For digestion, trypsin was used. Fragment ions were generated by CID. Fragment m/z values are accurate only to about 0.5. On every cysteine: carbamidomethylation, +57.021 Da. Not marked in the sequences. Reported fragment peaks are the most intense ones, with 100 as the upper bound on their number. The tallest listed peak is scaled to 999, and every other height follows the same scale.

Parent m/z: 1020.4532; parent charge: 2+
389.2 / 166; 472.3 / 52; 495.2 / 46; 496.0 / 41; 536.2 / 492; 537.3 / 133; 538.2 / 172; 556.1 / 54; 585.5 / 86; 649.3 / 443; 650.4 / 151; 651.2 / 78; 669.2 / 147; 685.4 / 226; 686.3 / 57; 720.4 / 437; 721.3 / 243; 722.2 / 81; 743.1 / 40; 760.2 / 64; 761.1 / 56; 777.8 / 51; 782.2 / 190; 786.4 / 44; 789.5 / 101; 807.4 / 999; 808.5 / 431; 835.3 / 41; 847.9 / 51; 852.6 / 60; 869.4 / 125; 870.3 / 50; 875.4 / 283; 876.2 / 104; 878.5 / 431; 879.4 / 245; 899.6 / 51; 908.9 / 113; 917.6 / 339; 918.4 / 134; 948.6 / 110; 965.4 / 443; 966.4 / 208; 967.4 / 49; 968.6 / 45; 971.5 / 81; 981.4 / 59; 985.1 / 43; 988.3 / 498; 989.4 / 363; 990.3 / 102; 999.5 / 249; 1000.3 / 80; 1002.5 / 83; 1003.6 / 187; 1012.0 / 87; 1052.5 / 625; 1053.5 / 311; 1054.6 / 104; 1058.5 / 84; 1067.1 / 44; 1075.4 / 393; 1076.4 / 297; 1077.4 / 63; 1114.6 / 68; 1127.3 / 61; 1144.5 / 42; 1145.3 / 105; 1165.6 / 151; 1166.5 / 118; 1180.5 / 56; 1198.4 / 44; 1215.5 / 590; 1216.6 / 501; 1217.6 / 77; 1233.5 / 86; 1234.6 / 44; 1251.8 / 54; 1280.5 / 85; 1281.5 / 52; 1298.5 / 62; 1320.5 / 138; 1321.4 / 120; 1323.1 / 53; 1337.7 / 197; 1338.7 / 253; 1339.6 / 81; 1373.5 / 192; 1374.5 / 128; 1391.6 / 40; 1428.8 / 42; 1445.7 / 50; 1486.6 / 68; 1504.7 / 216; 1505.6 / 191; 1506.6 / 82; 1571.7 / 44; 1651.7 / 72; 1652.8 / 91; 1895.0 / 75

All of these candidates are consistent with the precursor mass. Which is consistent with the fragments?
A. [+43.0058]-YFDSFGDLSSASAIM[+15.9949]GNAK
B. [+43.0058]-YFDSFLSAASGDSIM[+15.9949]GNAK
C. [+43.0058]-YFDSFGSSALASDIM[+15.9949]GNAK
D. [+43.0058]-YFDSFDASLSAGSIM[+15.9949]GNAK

Choose A, [+43.0058]-YFDSFGDLSSASAIM[+15.9949]GNAK. Series b and y, matched ions: 26 for A, 13 for B, 15 for C and 13 for D.

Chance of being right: 0.85
Marked peaks:
389.2,y4
536.2,y5
537.3,y5 13C
538.2,b4-H2O
556.1,b4
649.3,y6
650.4,y6 13C
685.4,b5-H2O
720.4,y7
721.3,y7 13C
760.2,b6
786.4,y16++
807.4,y8
808.5,y8 13C
875.4,b7
876.2,b7 13C
878.5,y9
879.4,y9 13C
917.6,y18++
965.4,y10
966.4,y10 13C
988.3,b8
989.4,b8 13C
1052.5,y11
1053.5,y11 13C
1075.4,b9
1076.4,b9 13C
1144.5,b10-H2O
1165.6,y12
1166.5,y12 13C
1215.5,b11-H2O
1216.6,b11-H2O 13C
1233.5,b11
1234.6,b11 13C
1280.5,y13
1281.5,y13 13C
1320.5,b12
1321.4,b12 13C
1337.7,y14
1373.5,b13-H2O
1374.5,b13-H2O 13C
1391.6,b13
1486.6,b14-H2O
1504.7,b14
1505.6,b14 13C
1571.7,y16
1651.7,b15
1652.8,b15 13C